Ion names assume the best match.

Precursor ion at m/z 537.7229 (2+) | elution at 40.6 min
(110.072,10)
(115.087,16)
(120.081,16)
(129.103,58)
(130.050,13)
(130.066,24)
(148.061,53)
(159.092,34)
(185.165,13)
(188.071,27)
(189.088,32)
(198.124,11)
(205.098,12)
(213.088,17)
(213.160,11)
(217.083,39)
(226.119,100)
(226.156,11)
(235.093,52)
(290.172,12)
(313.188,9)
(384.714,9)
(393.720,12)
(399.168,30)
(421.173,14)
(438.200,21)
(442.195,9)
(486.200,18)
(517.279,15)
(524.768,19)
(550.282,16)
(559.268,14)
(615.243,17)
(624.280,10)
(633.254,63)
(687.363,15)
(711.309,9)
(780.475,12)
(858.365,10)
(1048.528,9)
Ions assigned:
y1 148.061
y2 235.093
y3 421.173
y5 633.254
y7 858.365
b2 217.083
b4 442.195
y1-H2O 130.050
y5-H2O 615.243
a2 189.088
int(PDW) 399.168
int(PQPD) 438.200
int(PDWS) 486.200
int(PQPDW) 624.280
int(PQPDWS) 711.309
imm. W 159.092
Leading candidate: SEPQPDWSE (99%)
Mods: none
Elemental formula: C46H63N11O19
Calculated monoisotopic mass: 1073.4302 Da
Observed mass: 1073.431 Da
Stretches of unproven order: S1-E2, P3-Q4, P5-D6

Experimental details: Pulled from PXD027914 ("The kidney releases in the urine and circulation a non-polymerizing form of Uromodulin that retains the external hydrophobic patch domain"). The biological source of the sample is Homo sapiens. Sample details: method: Orbitrap Fusion Lumos, chymotrypsin digest, EThcD. Digestion was done with chymotrypsin. Fragmented using HCD.